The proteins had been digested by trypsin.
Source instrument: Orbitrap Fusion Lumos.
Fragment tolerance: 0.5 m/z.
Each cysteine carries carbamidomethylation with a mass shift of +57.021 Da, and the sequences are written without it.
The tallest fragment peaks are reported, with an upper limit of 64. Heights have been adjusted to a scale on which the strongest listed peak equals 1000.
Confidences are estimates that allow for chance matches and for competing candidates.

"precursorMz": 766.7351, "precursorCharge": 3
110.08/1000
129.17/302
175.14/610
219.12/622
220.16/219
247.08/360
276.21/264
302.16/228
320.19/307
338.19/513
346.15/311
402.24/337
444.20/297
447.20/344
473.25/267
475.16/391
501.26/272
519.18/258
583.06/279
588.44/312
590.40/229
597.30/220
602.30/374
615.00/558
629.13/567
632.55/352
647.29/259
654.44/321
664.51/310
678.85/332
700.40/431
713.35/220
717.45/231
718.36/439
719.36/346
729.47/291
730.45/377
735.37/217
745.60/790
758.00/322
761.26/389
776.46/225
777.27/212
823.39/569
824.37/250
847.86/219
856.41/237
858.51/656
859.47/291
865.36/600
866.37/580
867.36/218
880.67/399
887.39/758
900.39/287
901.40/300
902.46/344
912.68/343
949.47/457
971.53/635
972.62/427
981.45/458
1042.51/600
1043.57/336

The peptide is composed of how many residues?
The peptide is 20 residues long.

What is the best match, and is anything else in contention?
LSHHLQQM[Oxidation]QHALQQTVGAVR - 99%

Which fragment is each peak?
{"y1": 175.14, "y4": 402.24, "y5": 501.26, "y6": 602.30, "y6^2+": 302.16, "y7": 730.45, "y8": 858.51, "y9": 971.53, "y10": 1042.51, "y11^2+": 590.40, "y12^2+": 654.44, "y15^2+": 856.41, "y16^2+": 912.68, "y17^2+": 981.45, "b3": 338.19, "b4": 475.16, "b5": 588.44, "b10^2+": 629.13, "b11^2+": 664.51, "b16^2+": 949.47, "y7-NH3": 713.35, "b3-H2O": 320.19, "imm H": 110.08, "y8 13C": 859.47, "y9 13C": 972.62, "y10 13C": 1043.57}

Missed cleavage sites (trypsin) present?
No site was missed.